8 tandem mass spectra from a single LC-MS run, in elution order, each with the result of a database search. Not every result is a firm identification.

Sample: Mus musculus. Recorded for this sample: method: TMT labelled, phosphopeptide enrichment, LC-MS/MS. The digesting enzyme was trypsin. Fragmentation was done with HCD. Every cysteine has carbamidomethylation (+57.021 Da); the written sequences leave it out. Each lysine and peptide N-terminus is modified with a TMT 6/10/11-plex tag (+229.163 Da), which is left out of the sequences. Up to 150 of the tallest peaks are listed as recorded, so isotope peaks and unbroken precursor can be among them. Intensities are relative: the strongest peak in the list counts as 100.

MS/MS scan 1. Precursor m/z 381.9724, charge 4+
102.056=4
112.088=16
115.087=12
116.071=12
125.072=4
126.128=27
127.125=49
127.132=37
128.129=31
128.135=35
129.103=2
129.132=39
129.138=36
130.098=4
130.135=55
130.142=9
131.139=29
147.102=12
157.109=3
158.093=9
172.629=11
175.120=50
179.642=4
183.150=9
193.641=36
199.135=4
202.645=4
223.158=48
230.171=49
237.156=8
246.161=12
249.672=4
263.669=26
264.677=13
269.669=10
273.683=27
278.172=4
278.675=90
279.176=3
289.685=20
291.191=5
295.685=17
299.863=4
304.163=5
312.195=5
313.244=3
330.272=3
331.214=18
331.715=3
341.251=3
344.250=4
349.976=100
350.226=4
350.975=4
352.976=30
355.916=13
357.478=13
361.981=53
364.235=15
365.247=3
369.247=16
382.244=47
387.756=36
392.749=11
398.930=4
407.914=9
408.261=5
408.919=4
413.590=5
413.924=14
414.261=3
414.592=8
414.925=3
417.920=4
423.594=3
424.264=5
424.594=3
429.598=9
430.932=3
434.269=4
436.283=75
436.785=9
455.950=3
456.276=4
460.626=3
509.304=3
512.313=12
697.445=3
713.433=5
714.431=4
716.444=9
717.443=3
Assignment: RST(ph)PLKER, probability 98%
Calculated mass: 1523.8591 Da | Share of listed intensity explained: 53% | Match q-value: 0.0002 | Protein's organism: Mus musculus | Neutral mass: 1523.860 Da
Identified fragments: 175.120: y1; 304.163: y2; 331.214: y3²⁺; 387.756: y4²⁺; 436.283: y5²⁺; 291.191: y5³⁺; 193.641: b1²⁺; 237.156: b2²⁺; 407.914: b6³⁺; 157.109: y1-H2O; 158.093: y1-NH3; 456.276: b2-NH3; 278.675: b3-H3PO4²⁺; 357.478: precursor-H3PO4⁴⁺; 697.445: int PLKE; 102.056: imm(E); 112.088: imm(R-NH3); 230.171: tag ion; 126.128: tag reporter; 127.125: tag reporter; 127.132: tag reporter; 128.129: tag reporter; 128.135: tag reporter; 129.132: tag reporter; 129.138: tag reporter; 130.135: tag reporter; 130.142: tag reporter; 131.139: tag reporter; 279.176: b3-H3PO4²⁺ iso1; 331.715: y3²⁺ iso1; 436.785: y5²⁺ iso1

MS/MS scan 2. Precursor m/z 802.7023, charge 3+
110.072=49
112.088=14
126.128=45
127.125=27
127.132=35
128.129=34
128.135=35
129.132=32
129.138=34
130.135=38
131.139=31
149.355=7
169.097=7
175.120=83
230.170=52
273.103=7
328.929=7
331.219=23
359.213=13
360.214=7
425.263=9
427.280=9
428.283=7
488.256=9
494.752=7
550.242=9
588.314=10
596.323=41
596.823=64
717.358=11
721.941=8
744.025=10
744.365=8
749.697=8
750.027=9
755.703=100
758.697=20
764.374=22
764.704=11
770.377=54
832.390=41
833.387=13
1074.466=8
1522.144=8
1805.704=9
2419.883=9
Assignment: EEQTDTS(ph)DGESVTHHIRR, probability 55%; alternatively EEQTDT(ph)SDGESVTHHIRR, probability 30%
The site of the modification is ambiguous.
Protein's organism: Mus musculus | Neutral mass: 2405.085 Da
Identified fragments, assuming the first: 175.120: y1; 331.219: y2; 596.323: y10²⁺; 359.213: b1; 488.256: b2; 717.358: b4; 832.390: b5; 427.280: y3-NH3; 588.314: a3; 110.072: imm(H); 112.088: imm(R-NH3); 230.170: tag ion; 126.128: tag reporter; 127.125: tag reporter; 127.132: tag reporter; 128.129: tag reporter; 128.135: tag reporter; 129.132: tag reporter; 129.138: tag reporter; 130.135: tag reporter; 131.139: tag reporter; 360.214: b1 iso1; 833.387: b5 iso1

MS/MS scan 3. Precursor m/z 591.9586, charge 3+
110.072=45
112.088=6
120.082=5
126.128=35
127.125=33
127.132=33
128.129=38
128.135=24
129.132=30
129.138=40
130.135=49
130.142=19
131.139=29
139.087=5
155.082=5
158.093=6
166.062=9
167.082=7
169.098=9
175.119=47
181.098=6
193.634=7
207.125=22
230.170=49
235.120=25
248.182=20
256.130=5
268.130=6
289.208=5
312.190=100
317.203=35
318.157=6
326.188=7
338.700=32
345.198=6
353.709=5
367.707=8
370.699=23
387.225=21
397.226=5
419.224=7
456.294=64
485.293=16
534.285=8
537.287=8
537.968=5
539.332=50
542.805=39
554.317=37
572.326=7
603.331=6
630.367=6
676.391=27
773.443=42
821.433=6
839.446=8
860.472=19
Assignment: SPASPTS(ph)PHM(ox)PALR, probability 50%; alternatively SPAS(ph)PTSPHM(ox)PALR, probability 35%; alternatively SPASPT(ph)SPHM(ox)PALR, probability 10%
The site of the modification is ambiguous.
Protein's organism: Mus musculus | Neutral mass: 1772.854 Da
Identified fragments, assuming the first: 175.119: y1; 456.294: y4; 603.331: y5; 370.699: y6²⁺; 419.224: y7²⁺; 317.203: b1; 485.293: b3; 572.326: b4; 158.093: y1-NH3; 539.332: y5-CH4SO; 676.391: y6-CH4SO; 338.700: y6-CH4SO²⁺; 773.443: y7-CH4SO; 387.225: y7-CH4SO²⁺; 554.317: b4-H2O; 839.446: b7-H3PO4; 537.287: b9-H3PO4²⁺; 289.208: a1; 256.130: int PAS; 110.072: imm(H); 112.088: imm(R-NH3); 230.170: tag ion; 126.128: tag reporter; 127.125: tag reporter; 127.132: tag reporter; 128.129: tag reporter; 128.135: tag reporter; 129.132: tag reporter; 129.138: tag reporter; 130.135: tag reporter; 130.142: tag reporter; 131.139: tag reporter

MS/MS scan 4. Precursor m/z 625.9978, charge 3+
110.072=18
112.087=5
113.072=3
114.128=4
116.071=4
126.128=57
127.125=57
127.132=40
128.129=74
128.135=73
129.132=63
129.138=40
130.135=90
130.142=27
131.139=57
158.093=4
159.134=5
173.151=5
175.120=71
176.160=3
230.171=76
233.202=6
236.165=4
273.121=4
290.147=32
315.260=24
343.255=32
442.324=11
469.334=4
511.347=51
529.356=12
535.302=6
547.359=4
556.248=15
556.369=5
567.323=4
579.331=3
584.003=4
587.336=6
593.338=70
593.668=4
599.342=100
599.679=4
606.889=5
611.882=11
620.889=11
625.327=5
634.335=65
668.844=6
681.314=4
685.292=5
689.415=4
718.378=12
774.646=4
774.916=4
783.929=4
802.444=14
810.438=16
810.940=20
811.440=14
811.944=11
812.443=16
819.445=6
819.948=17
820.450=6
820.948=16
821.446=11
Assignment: IVS(ph)PKQEHEDR, probability 99%
Calculated mass: 1874.9657 Da | Share of listed intensity explained: 76% | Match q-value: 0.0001 | Protein's organism: Mus musculus | Neutral mass: 1874.972 Da
Identified fragments: 175.120: y1; 290.147: y2; 556.248: y4; 685.292: y5; 634.335: y8²⁺; 343.255: b1; 442.324: b2; 158.093: y1-NH3; 273.121: y2-NH3; 668.844: y9-H3PO4²⁺; 718.378: y10-H3PO4²⁺; 511.347: b3-H3PO4; 547.359: b6-H3PO4²⁺; 611.882: b7-H3PO4²⁺; 802.444: b10-H3PO4²⁺; 315.260: a1; 593.338: precursor-H3PO4³⁺; 110.072: imm(H); 112.087: imm(R-NH3); 230.171: tag ion; 126.128: tag reporter; 127.125: tag reporter; 127.132: tag reporter; 128.129: tag reporter; 128.135: tag reporter; 129.132: tag reporter; 129.138: tag reporter; 130.135: tag reporter; 130.142: tag reporter; 131.139: tag reporter; 593.668: precursor-H3PO4³⁺ iso1

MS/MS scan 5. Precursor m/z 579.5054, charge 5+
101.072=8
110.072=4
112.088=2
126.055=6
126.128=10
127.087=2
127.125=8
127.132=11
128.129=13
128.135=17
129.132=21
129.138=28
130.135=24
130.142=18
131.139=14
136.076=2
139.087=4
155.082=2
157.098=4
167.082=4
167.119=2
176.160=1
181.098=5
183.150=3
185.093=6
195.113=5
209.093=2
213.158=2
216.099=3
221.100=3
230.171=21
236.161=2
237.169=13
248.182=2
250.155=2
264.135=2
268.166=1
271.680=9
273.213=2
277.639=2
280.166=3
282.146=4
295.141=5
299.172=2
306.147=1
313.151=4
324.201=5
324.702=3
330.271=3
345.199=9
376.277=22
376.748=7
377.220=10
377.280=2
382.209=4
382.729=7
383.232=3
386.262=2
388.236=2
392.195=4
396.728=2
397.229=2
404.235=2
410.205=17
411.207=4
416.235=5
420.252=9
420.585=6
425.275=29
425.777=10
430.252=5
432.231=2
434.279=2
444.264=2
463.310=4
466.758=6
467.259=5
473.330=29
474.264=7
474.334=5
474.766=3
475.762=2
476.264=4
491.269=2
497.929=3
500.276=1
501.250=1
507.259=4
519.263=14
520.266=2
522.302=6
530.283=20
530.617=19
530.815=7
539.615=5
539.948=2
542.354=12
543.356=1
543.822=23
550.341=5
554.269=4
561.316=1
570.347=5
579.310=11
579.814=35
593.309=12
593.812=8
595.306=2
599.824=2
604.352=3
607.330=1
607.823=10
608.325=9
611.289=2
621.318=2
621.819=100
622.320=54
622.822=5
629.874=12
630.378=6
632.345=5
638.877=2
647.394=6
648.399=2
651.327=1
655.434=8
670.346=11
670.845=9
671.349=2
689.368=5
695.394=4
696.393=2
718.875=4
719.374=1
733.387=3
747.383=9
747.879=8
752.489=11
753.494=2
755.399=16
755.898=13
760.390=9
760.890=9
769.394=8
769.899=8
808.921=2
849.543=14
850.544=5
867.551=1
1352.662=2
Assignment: DSSLGPGRGEGPPTPPSQPPLS(ph)PK, probability 99%
Calculated mass: 2892.4788 Da | Share of listed intensity explained: 66% | Protein's organism: Mus musculus | Neutral mass: 2892.491 Da
Identified fragments: 376.277: y1; 473.330: y2; 237.169: y2²⁺; 474.264: y6²⁺; 345.199: b1; 432.231: b2; 519.263: b3; 632.345: b4; 689.368: b5; 500.276: b8²⁺; 593.309: b10²⁺; 621.819: b11²⁺; 670.346: b12²⁺; 718.875: b13²⁺; 769.394: b14²⁺; 542.354: y3-H3PO4; 622.320: y3-H2O; 271.680: y3-H3PO4²⁺; 655.434: y4-H3PO4; 752.489: y5-H3PO4; 376.748: y5-H3PO4²⁺; 849.543: y6-H3PO4; 425.275: y6-H3PO4²⁺; 629.874: y10-H3PO4²⁺; 501.250: b3-H2O; 760.390: b14-H2O²⁺; 760.890: b14-NH3²⁺; 808.921: b15-H2O²⁺; 404.235: a2; 491.269: a3; 604.352: a4; 127.087: int GP-CO; 155.082: int GP; 157.098: int PS-CO; 167.082: int PS-H2O; 167.119: int PP-CO; 185.093: int PS; 195.113: int PP; 216.099: int SQ; 264.135: int PPS-H2O; 268.166: int LGP; 282.146: int PPS; 295.141: int PSQ-H2O; 313.151: int PSQ; 410.205: int PPSQ; 507.259: int PPSQP; 554.269: int PGRGEG; 101.072: imm(Q); 112.088: imm(R-NH3); 230.171: tag ion; 126.128: tag reporter; 127.125: tag reporter; 127.132: tag reporter; 128.129: tag reporter; 128.135: tag reporter; 129.132: tag reporter; 129.138: tag reporter; 130.135: tag reporter; 130.142: tag reporter; 131.139: tag reporter; 377.280: y1 iso1; 411.207: int PPSQ iso1; 425.777: y6-H3PO4²⁺ iso1; 474.334: y2 iso1; 474.766: y6²⁺ iso1; 520.266: b3 iso1; 543.356: y3-H3PO4 iso1; 593.812: b10²⁺ iso1; 630.378: y10-H3PO4²⁺ iso1; 670.845: b12²⁺ iso1; 671.349: b12²⁺ iso2; 719.374: b13²⁺ iso1; 753.494: y5-H3PO4 iso1; 769.899: b14²⁺ iso1; 850.544: y6-H3PO4 iso1

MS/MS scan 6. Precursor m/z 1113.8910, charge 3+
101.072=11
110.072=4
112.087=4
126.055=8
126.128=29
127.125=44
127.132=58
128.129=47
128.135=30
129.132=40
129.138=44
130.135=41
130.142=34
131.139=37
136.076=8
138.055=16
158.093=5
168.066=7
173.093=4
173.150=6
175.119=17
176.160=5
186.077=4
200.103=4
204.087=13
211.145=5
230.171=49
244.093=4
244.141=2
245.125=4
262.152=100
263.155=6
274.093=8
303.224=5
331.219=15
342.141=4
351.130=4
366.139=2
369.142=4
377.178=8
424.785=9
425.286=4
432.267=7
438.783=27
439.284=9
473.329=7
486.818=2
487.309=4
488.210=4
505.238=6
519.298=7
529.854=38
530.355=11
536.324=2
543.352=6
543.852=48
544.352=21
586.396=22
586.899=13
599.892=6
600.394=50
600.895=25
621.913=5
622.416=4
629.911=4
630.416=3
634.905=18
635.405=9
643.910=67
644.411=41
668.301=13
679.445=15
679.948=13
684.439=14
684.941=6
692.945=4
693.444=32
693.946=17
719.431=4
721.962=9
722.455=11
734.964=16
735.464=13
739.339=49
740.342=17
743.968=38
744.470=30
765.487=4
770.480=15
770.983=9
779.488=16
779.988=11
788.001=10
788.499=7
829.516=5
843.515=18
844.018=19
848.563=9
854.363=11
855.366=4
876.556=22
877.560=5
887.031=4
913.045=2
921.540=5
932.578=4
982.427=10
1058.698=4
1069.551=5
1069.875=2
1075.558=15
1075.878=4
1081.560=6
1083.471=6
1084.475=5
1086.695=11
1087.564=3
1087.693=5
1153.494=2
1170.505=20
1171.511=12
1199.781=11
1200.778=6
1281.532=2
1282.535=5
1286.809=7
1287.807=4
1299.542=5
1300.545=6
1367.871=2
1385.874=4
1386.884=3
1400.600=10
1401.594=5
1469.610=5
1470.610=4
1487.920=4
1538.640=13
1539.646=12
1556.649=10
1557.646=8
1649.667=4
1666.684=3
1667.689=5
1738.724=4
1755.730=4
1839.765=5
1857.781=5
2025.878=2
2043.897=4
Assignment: TTSKPLISVTAQSS(ph)TESTQDAYQDSR, probability 95%
Calculated mass: 3338.6285 Da | Share of listed intensity explained: 79% | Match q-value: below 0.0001 | Protein's organism: Mus musculus | Neutral mass: 3338.651 Da
Identified fragments: 175.119: y1; 262.152: y2; 377.178: y3; 505.238: y4; 668.301: y5; 739.339: y6; 854.363: y7; 982.427: y8; 1083.471: y9; 1170.505: y10; 1299.542: y11; 1400.600: y12; 331.219: b1; 432.267: b2; 519.298: b3; 876.556: b4; 438.783: b4²⁺; 487.309: b5²⁺; 1086.695: b6; 543.852: b6²⁺; 1199.781: b7; 600.394: b7²⁺; 1286.809: b8; 643.910: b8²⁺; 1385.874: b9; 693.444: b9²⁺; 743.968: b10²⁺; 779.488: b11²⁺; 843.515: b12²⁺; 887.031: b13²⁺; 158.093: y1-NH3; 244.141: y2-H2O; 245.125: y2-NH3; 488.210: y4-NH3; 1281.532: y11-H2O; 1469.610: y13-H3PO4; 1556.649: y14-H3PO4; 634.905: b8-H2O²⁺; 1367.871: b9-H2O; 684.439: b9-H2O²⁺; 734.964: b10-H2O²⁺; 770.480: b11-H2O²⁺; 921.540: b14-H3PO4²⁺; 303.224: a1; 848.563: a4; 1058.698: a6; 173.093: int TA; 200.103: int AQ; 211.145: int PL; 244.093: int QD; 101.072: imm(Q); 112.087: imm(R-NH3); 136.076: imm(Y); 230.171: tag ion; 126.128: tag reporter; 127.125: tag reporter; 127.132: tag reporter; 128.129: tag reporter; 128.135: tag reporter; 129.132: tag reporter; 129.138: tag reporter; 130.135: tag reporter; 130.142: tag reporter; 131.139: tag reporter; 263.155: y2 iso1; 439.284: b4²⁺ iso1; 544.352: b6²⁺ iso1; 600.895: b7²⁺ iso1; 635.405: b8-H2O²⁺ iso1; 644.411: b8²⁺ iso1; 684.941: b9-H2O²⁺ iso1; 693.946: b9²⁺ iso1; 735.464: b10-H2O²⁺ iso1; 740.342: y6 iso1; 744.470: b10²⁺ iso1; 770.983: b11-H2O²⁺ iso1; 779.988: b11²⁺ iso1; 844.018: b12²⁺ iso1; 855.366: y7 iso1; 877.560: b4 iso1; 1084.475: y9 iso1; 1087.693: b6 iso1; 1171.511: y10 iso1; 1200.778: b7 iso1; 1287.807: b8 iso1; 1300.545: y11 iso1; 1386.884: b9 iso1; 1401.594: y12 iso1; 1470.610: y13-H3PO4 iso1; 1557.646: y14-H3PO4 iso1

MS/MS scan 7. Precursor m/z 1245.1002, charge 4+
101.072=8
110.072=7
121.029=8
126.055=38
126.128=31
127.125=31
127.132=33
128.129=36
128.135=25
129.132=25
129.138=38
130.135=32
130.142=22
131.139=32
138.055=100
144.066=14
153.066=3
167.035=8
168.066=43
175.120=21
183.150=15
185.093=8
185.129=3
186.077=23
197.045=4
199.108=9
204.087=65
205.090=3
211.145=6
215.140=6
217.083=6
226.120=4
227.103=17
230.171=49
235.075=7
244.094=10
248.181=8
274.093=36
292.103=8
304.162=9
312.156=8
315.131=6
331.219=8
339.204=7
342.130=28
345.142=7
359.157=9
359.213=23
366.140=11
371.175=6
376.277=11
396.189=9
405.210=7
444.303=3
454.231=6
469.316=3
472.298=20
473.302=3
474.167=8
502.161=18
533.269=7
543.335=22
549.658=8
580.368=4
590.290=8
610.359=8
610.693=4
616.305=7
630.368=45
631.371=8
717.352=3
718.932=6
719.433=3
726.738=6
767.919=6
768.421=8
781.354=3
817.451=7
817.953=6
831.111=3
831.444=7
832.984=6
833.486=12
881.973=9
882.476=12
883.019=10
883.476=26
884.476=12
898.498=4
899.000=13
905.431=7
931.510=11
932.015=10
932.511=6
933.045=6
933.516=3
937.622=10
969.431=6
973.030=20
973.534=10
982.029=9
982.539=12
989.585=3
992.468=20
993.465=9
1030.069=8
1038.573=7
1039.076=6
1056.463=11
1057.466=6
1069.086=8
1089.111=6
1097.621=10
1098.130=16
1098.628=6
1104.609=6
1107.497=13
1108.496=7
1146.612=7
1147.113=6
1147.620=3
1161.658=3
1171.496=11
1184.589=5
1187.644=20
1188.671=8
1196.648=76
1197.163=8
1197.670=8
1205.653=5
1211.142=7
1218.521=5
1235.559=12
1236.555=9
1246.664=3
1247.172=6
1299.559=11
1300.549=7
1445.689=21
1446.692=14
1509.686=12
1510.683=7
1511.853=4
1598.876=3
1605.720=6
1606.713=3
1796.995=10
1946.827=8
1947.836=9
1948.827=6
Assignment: EIASPSS(ph)PVKVEVTITDQALESM(ox)PEDCPIQDSSTTM(ox)QTER, probability 75%; alternatively EIASPS(ph)SPVKVEVTITDQALESM(ox)PEDCPIQDSSTTM(ox)QTER, probability 25%
The site of the modification is ambiguous.
Protein's organism: Mus musculus | Neutral mass: 4976.372 Da
Identified fragments, assuming the first: 175.120: y1; 304.162: y2; 405.210: y3; 533.269: y4; 781.354: y6; 969.431: y8; 1056.463: y9; 1171.496: y10; 1299.559: y11; 1509.686: y13; 359.213: b1; 472.298: b2; 543.335: b3; 630.368: b4; 767.919: b10²⁺; 817.451: b11²⁺; 881.973: b12²⁺; 931.510: b13²⁺; 982.029: b14²⁺; 1038.573: b15²⁺; 1146.612: b17²⁺; 616.305: y5-CH4SO; 717.352: y6-CH4SO; 905.431: y8-CH4SO; 992.468: y9-CH4SO; 1107.497: y10-CH4SO; 1235.559: y11-CH4SO; 1445.689: y13-CH4SO; 1605.720: y14-CH4SO; 883.476: b7-H3PO4; 718.932: b10-H3PO4²⁺; 832.984: b12-H3PO4²⁺; 933.045: b14-H3PO4²⁺; 973.030: b14-H2O²⁺; 989.585: b15-H3PO4²⁺; 1030.069: b15-NH3²⁺; 1097.621: b17-H3PO4²⁺; 1161.658: b18-H3PO4²⁺; 331.219: a1; 444.303: a2; 315.131: int DQA; 339.204: int PIQ; 342.130: int PED; 345.142: int TDQ; 359.157: int QTE; 371.175: int CPI; 454.231: int PIQD; 502.161: int PEDC; 101.072: imm(Q); 230.171: tag ion; 126.128: tag reporter; 127.125: tag reporter; 127.132: tag reporter; 128.129: tag reporter; 128.135: tag reporter; 129.132: tag reporter; 129.138: tag reporter; 130.135: tag reporter; 130.142: tag reporter; 131.139: tag reporter; 473.302: b2 iso1; 631.371: b4 iso1; 719.433: b10-H3PO4²⁺ iso1; 768.421: b10²⁺ iso1; 817.953: b11²⁺ iso1; 882.476: b12²⁺ iso1; 884.476: b7-H3PO4 iso1; 932.015: b13²⁺ iso1; 932.511: b13²⁺ iso2; 973.534: b14-H2O²⁺ iso1; 982.539: b14²⁺ iso1; 993.465: y9-CH4SO iso1; 1039.076: b15²⁺ iso1; 1057.466: y9 iso1; 1098.130: b17-H3PO4²⁺ iso1; 1098.628: b17-H3PO4²⁺ iso2; 1108.496: y10-CH4SO iso1; 1147.113: b17²⁺ iso1; 1147.620: b17²⁺ iso2; 1236.555: y11-CH4SO iso1; 1446.692: y13-CH4SO iso1; 1510.683: y13 iso1; 1606.713: y14-CH4SO iso1

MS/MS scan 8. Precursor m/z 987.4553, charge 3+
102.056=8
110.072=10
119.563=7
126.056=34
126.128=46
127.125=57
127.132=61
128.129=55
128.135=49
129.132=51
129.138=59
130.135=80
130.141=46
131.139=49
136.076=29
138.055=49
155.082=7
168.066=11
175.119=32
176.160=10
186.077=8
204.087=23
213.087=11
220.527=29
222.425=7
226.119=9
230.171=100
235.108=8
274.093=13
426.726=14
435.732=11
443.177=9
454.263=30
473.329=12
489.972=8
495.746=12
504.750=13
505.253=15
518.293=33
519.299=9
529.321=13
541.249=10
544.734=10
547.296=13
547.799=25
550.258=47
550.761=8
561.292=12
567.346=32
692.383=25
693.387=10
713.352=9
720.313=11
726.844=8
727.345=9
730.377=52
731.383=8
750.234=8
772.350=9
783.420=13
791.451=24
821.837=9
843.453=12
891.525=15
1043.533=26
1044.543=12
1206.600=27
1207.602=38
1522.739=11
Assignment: SHLSESCS(ph)IESDIYAEIPDETLR, probability 60%; alternatively SHLSES(ph)CSIESDIYAEIPDETLR, probability 35%
The site of the modification is ambiguous.
Protein's organism: Mus musculus | Neutral mass: 2959.344 Da
Identified fragments, assuming the first: 175.119: y1; 518.293: y4; 730.377: y6; 843.453: y7; 1043.533: y9; 1206.600: y10; 454.263: b2; 567.346: b3; 783.420: b5; 435.732: b6²⁺; 720.313: b10²⁺; 713.352: y6-NH3; 426.726: b6-H2O²⁺; 550.258: b8-H3PO4²⁺; 772.350: b12-H3PO4²⁺; 443.177: int PDET; 102.056: imm(E); 110.072: imm(H); 136.076: imm(Y); 230.171: tag ion; 126.128: tag reporter; 127.125: tag reporter; 127.132: tag reporter; 128.129: tag reporter; 128.135: tag reporter; 129.132: tag reporter; 129.138: tag reporter; 130.135: tag reporter; 130.141: tag reporter; 131.139: tag reporter; 519.299: y4 iso1; 550.761: b8-H3PO4²⁺ iso1; 731.383: y6 iso1; 1044.543: y9 iso1; 1207.602: y10 iso1